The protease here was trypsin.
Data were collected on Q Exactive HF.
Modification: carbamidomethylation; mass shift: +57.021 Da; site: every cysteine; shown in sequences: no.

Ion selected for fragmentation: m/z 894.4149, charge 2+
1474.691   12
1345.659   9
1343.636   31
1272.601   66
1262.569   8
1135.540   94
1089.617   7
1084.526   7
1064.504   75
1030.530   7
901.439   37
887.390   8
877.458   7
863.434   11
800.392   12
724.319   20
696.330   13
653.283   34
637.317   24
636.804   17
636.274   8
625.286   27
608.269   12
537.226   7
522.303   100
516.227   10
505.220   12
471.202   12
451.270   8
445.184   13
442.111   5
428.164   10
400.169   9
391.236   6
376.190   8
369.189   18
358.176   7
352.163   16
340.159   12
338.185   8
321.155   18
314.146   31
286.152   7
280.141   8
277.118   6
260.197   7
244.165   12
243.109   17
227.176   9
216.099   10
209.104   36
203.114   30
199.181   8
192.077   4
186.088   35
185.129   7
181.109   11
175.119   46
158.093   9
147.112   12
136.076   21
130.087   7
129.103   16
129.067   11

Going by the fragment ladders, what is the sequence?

In neutral form, the 2+ precursor at m/z 894.4149 has a mass of 1786.815 Da.

Reading the y ions from the C-terminus, with water plus a proton (19.018) as the start:
y1 175.119: +156.101 = R
y2 338.185: +163.066 = Y
y3 451.270: +113.085 = L/I
y4 522.303: +71.033 = A
y6 800.392: +278.089 = a gap, perhaps D + Y, or F + M, or M + M(+15.99)
y7 901.439: +101.047 = T
y8 1064.504: +163.065 = Y
y9 1135.540: +71.036 = A
y10 1272.601: +137.061 = H
y11 1343.636: +71.035 = A
y12 1474.691: +131.055 = M
What is left from the last y ion to MH+: 313.13 = an unresolved gap

b ladder (N-terminus first), start = proton (1.007):
b(n) 129.067: +128.060 = a gap, perhaps Q, or A + G
b(n) 186.088: +57.021 = G
b(n) 314.146: +128.058 = Q
b(n) 445.184: +131.038 = M
b(n) 516.227: +71.043 = A
b(n) 653.283: +137.056 = H
b(n) 724.319: +71.036 = A
b(n) 887.390: +163.071 = Y

Reading, N- to C-terminus: [gap 128.060]GQMAHAYT[gap 278.089]ALYR (unresolved stretches are given as masses). Read L as L or I.

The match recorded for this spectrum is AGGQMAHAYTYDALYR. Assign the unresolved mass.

128.060: AG, 128.059 by calculation
278.089: YD, 278.090 by calculation
Total: 1786.810 Da calculated, 1786.815 Da from the precursor.

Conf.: near certain, 99%
Interpreted peaks: b(2) 129.067; Y immonium 136.076; a(3) 158.093; y(1) 175.119; int(AH-CO) 181.109; int(AL) 185.129; b(3) 186.088; int(AH) 209.104; int(GGQ) 243.109; int(AHA) 280.141; a(4) 286.152; b(4) 314.146; y(2)-NH3 321.155; y(2) 338.185; b(5)-NH3 428.164; b(5) 445.184; y(3) 451.270; b(6) 516.227; y(4) 522.303; a(7) 625.286; y(10)(2+) 636.804; b(7) 653.283; b(8) 724.319; y(6) 800.392; b(9) 887.390; y(7) 901.439; y(8) 1064.504; y(9) 1135.540; y(10) 1272.601; y(11) 1343.636; y(12) 1474.691